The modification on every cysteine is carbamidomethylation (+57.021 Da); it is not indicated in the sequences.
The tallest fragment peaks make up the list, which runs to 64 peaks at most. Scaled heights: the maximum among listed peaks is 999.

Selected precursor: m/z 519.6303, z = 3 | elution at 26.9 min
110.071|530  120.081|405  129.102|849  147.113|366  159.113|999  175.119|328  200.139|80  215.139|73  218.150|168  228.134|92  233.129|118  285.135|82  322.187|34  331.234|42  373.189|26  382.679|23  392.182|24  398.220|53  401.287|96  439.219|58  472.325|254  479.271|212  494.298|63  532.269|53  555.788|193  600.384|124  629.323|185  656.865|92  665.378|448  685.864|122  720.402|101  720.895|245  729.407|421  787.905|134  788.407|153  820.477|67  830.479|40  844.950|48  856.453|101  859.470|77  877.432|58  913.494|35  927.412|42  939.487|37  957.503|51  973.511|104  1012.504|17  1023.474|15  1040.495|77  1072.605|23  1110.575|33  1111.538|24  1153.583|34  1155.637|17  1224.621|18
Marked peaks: 175.119 is y1 +R, 401.287 is y3 +LL, 472.325 is y4 +A, 600.384 is y5 +Q, 830.479 is y7 +ET, 1072.605 is y9 +LE, 665.378 is y11++ +TR, 729.407 is y12++ +Q, 228.134 is b2 +VQ, 856.453 is b7, 957.503 is b8 +T, 656.865 is y11-NH3++, 720.402 is y12-H2O++, 720.895 is y12-NH3++, 939.487 is b8-H2O, 200.139 is a2
Likeliest peptide: VQTRLEETQALLR
Certainty: 99%
Other possibilities: n/a
Mods: none
Chemical formula: C66H117N21O22
Theoretical neutral mass: 1555.8682 Da
Share of listed intensity explained: 31%
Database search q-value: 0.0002
Source protein: Dynactin subunit 1 (DCTN1, Q14203)
Residues: 994-1006
Species: Homo sapiens
Order taken from the database: T3-R4, L5-E6

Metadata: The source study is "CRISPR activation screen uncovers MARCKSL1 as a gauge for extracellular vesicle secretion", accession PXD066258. The sample was sourced from Homo sapiens. Digested with trypsin. Fragmentation used: HCD.